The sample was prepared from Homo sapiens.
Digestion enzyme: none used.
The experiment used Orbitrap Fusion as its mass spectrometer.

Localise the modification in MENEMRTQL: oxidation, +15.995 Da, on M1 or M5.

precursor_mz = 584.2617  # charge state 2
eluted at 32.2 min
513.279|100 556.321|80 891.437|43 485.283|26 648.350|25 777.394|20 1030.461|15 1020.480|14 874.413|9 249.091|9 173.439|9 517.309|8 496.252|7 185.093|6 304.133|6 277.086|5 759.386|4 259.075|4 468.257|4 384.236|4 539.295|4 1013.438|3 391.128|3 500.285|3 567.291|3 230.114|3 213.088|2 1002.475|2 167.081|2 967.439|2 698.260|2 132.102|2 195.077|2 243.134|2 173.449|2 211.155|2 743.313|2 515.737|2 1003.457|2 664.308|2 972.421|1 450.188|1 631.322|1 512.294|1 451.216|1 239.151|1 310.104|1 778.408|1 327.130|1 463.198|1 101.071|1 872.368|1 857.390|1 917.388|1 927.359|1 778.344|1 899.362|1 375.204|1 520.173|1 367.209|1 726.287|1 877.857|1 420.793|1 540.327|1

The position is M1, as in M(+15.99)ENEMRTQL. Agreement with y5 at 648.350, y6 at 777.394 and y7 at 891.437 is found for M1 but not for M5.

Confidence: high
Assigned peaks: 132.10 = y1 | 517.31 = y4 | 648.35 = y5 | 777.39 = y6 | 891.44 = y7 | 1020.48 = y8 | 277.09 = b2 | 391.13 = b3 | 520.17 = b4 | 243.13 = y2-NH3 | 500.29 = y4-NH3 | 631.32 = y5-NH3 | 759.39 = y6-H2O | 874.41 = y7-NH3 | 1002.48 = y8-H2O | 1003.46 = y8-NH3 | 213.09 = b2-CH4SO | 259.08 = b2-H2O | 327.13 = b3-CH4SO | 743.31 = b6-CH4SO | 972.42 = b8-CH4SO | 249.09 = a2 | 101.07 = imm. Q